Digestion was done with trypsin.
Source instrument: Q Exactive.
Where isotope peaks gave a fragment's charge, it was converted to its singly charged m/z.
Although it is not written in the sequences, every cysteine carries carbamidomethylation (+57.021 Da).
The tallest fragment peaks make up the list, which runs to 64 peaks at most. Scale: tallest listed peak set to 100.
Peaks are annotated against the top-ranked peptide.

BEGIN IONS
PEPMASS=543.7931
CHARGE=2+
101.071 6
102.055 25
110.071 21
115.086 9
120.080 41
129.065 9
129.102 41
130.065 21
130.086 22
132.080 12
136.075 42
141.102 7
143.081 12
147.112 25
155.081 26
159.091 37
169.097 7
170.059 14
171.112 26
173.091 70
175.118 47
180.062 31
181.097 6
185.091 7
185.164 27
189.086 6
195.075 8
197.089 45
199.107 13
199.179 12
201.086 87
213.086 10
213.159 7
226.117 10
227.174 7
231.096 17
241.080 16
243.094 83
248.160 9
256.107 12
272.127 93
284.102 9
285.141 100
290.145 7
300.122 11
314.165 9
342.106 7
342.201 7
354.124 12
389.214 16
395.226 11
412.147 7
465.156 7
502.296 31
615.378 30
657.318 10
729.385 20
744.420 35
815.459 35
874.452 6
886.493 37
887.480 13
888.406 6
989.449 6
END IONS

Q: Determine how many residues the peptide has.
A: 10 residues in total.

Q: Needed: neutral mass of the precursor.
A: 1085.572 Da, where the mass equals 2 times (m/z − 1.00728).

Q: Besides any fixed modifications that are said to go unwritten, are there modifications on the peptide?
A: None.

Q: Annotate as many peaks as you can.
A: 175.118 = y1 +R | 290.145 = y2 +D | 389.214 = y3 +V | 502.296 = y4 +L | 615.378 = y5 +L | 744.420 = y6 +E | 815.459 = y7 +A | 886.493 = y8 +A | 201.086 = b2 +AE | 272.127 = b3 +A | 173.091 = a2 | 102.055 = imm E

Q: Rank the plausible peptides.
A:
* AEAAELLVDR (prob. 99%)

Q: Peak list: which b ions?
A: b2 and b3.

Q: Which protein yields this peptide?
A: Protein transport protein SEC23 (DASC09_014200, A0AAV5QHX8, Saccharomycopsis crataegensis), residues 669 to 678.

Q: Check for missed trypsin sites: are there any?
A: No.